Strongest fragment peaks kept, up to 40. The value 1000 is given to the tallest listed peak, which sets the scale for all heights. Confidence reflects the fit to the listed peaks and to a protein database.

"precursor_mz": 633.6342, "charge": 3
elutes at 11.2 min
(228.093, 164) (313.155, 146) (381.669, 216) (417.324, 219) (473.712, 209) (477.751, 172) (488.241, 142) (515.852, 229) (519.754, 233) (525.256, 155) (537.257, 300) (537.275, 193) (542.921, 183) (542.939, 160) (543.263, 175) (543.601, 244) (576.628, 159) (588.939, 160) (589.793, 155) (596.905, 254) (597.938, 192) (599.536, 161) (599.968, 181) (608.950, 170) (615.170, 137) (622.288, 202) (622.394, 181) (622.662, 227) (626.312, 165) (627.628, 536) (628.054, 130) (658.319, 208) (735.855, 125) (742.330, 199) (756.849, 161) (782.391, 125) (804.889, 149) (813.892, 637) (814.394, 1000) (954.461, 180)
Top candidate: (+57.02)-NTPSQHSHSIQHSPER (35%)
Measured neutral mass: 1897.881 Da
Fragment matches: {"814.39": "y14(2+) 13C", "813.89": "y14(2+)", "627.63": "precursor-H2O(3+)", "537.26": "y9-NH3(2+)", "473.71": "b8(2+)", "756.85": "y13-NH3(2+)", "804.89": "y14-H2O(2+)", "313.16": "y5(2+)", "488.24": "y4"}

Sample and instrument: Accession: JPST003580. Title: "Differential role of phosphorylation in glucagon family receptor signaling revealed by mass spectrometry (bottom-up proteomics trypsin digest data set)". Sample origin: Homo sapiens. Experimental condition: strain: FreeStyle 293-F; material: cells; treatment: vehicle (DMSO); time: 10 min. Proteolysis was carried out with trypsin.